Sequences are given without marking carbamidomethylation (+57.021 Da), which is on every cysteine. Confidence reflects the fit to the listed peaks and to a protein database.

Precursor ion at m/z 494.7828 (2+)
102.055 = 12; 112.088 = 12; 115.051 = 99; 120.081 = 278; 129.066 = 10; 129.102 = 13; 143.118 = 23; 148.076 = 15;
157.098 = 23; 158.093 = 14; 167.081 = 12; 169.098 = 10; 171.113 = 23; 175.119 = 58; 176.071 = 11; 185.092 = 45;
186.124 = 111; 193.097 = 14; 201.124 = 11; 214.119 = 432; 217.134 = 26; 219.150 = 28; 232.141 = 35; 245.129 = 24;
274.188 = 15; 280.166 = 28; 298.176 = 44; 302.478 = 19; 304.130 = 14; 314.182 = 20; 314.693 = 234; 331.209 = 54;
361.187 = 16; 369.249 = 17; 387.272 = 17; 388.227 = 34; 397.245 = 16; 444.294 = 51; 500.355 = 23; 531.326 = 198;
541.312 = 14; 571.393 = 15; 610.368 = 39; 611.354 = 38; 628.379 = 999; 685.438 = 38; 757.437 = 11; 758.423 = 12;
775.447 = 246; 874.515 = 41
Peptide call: NVFPRS(+27.99)LK - likely, 65%; else NVFPRSLK(+27.99) - long shot, 20%
The fragments leave the site open.
Protein match: HEAT repeat-containing protein 5B (HEATR5B, Q9P2D3)
Protein's organism: Homo sapiens
Fragment ions, assuming the first:
imm. R-NH3: 112.09
imm. F: 120.08
y1-H2O: 129.10
a2: 186.12
b2: 214.12
int FP-CO: 217.13
int FP: 245.13
y5^2+: 314.69
b3: 361.19
y6^2+: 388.23
y4: 531.33
y5-H2O: 610.37
y5-NH3: 611.35
y5: 628.38
y6-H2O: 757.44
y6-NH3: 758.42
y6: 775.45
y7: 874.52

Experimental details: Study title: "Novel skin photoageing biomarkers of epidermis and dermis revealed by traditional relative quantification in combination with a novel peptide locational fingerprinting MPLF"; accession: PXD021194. The sample was taken from Homo sapiens. Conditions of this sample: material: skin epidermis. Peptides were generated by digestion with trypsin. Spectra were acquired by HCD fragmentation; the instrument was Q Exactive.